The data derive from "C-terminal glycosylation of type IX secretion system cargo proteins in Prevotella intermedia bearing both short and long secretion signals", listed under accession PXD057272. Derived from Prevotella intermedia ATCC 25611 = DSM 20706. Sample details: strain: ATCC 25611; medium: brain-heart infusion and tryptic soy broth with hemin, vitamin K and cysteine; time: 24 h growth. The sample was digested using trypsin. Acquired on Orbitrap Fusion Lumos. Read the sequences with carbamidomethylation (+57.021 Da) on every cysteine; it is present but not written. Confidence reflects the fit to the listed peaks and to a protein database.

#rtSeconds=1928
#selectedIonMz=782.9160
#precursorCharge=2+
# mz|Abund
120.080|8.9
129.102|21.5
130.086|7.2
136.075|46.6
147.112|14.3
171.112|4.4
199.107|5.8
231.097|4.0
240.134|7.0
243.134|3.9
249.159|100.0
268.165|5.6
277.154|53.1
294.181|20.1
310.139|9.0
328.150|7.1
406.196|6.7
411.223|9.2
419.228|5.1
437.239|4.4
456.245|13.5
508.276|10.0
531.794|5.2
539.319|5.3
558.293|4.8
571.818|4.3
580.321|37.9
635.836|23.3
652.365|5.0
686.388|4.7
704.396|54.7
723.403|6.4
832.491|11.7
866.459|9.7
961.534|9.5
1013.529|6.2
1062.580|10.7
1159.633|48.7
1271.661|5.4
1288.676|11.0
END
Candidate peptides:
1. YLEPTEKPVAE(me)FK (strong)
Mods: methylation on E11
Theoretical neutral mass: 1563.8185 Da
Backbone bonds with an ion: 10 of 12
Residues whose order the peaks leave open: Y1-L2, P8-V9
Interpreted peaks: {"F immonium": 120.080, "y1-18": 129.102, "y1-17": 130.086, "Y immonium": 136.075, "y1": 147.112, "internal-VA": 171.112, "internal-PT": 199.107, "internal-TE": 231.097, "internal-LE": 243.134, "a2": 249.159, "internal-PVA": 268.165, "b2": 277.154, "y2": 294.181, "internal-EPT-18": 310.139, "internal-EPT": 328.150, "b3": 406.196, "internal-PVAE(me)": 411.223, "y3-18": 419.228, "y3": 437.239, "internal-PTEK": 456.245, "y4": 508.276, "y9^2+": 531.794, "internal-PVAE(me)F": 558.293, "y10^2+": 580.321, "y11-18^2+": 635.836, "internal-PTEKPV": 652.365, "y6-18": 686.388, "y6": 704.396, "y7": 832.491, "y8": 961.534, "y9": 1062.580, "y10": 1159.633, "y11": 1288.676}